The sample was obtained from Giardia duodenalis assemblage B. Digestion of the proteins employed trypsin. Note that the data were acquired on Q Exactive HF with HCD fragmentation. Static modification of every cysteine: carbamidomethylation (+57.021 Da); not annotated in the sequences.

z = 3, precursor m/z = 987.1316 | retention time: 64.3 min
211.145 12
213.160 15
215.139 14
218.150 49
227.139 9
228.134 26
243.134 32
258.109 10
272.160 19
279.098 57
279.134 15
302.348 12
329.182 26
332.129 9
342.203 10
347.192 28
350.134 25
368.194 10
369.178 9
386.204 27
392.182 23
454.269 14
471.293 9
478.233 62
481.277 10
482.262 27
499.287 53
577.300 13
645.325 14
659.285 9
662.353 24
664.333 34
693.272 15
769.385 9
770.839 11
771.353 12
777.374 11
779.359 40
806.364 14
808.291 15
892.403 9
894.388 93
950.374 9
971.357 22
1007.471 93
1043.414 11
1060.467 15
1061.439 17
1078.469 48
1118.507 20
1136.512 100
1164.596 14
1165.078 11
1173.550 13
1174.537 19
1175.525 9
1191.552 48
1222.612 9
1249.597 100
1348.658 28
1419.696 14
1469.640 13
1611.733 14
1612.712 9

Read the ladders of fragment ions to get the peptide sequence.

The precursor ion at m/z 987.1316 carries charge 3+, so its neutral mass is 2958.373 Da.

y series, reading in from the C-terminus, initial value water plus a proton (19.018):
y2 218.150: +199.132 = possibly A + K (order not shown)
y3 347.192: +129.042 = E
y4 478.233: +131.041 = M
y5 577.300: +99.067 = V
y6 664.333: +87.033 = S
y7 779.359: +115.026 = D
y8 894.388: +115.029 = D
y9 1007.471: +113.083 = L/I
y10 1136.512: +129.041 = E
y11 1249.597: +113.085 = L/I
y12 1348.658: +99.061 = V
y13 1419.696: +71.038 = A
From the final y ion to the full peptide (MH+): 1539.68 = a gap, left open

Series: b; read from: N-terminus; start: a proton (1.007):
b? 272.160: +271.153 = a gap, left open
b? 386.204: +114.044 = N
b? 499.287: +113.083 = L/I
b? 662.353: +163.066 = Y
b? 777.374: +115.021 = D
b? 892.403: +115.029 = D
b? 1078.469: +186.066 = possibly W, or A + D, or E + G (order not shown)
b? 1191.552: +113.083 = L/I
b? 1469.640: +278.088 = possibly D + Y, or M + M(+15.99) (order not shown)

Given the precursor mass, the b ion at 1469.640 and the y ion at 1419.696 break bonds that are 71.05 apart: A

Reading, N- to C-terminus: <271.153>NLYDD<186.066>L<278.088>AAVLELDDSVME<199.132> (unresolved stretches are given as masses). I and L are not distinguished.

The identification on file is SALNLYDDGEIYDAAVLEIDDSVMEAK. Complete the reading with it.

SAL accounts for the 271.153 gap (calc. 271.153).
GE accounts for the 186.066 gap (calc. 186.064).
YD accounts for the 278.088 gap (calc. 278.090).
AK accounts for the 199.132 gap (calc. 199.132).
The whole peptide comes to 2958.369 Da, against 2958.373 measured.

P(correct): 99%
Peak labels: 213.160: int(VL), 215.139: int(EI-CO), 218.150: y2, 228.134: int(LN), 243.134: int(EI), 258.109: int(DAA), 272.160: b3, 279.098: int(YD), 329.182: y3-H2O, 332.129: int(MEA), 342.203: int(VLE), 347.192: y3, 350.134: int(YDA), 368.194: b4-H2O, 369.178: b4-NH3, 386.204: b4, 392.182: int(LYD), 471.293: a5, 478.233: y4, 481.277: b5-H2O, 482.262: b5-NH3, 499.287: b5, 577.300: y5, 645.325: b6-NH3, 662.353: b6, 664.333: y6, 777.374: b7, 779.359: y7, 892.403: b8, 894.388: y8, 1007.471: y9, 1061.439: b10-NH3, 1078.469: b10, 1118.507: y10-H2O, 1136.512: y10, 1173.550: b11-H2O, 1191.552: b11, 1249.597: y11, 1348.658: y12, 1419.696: y13, 1469.640: b13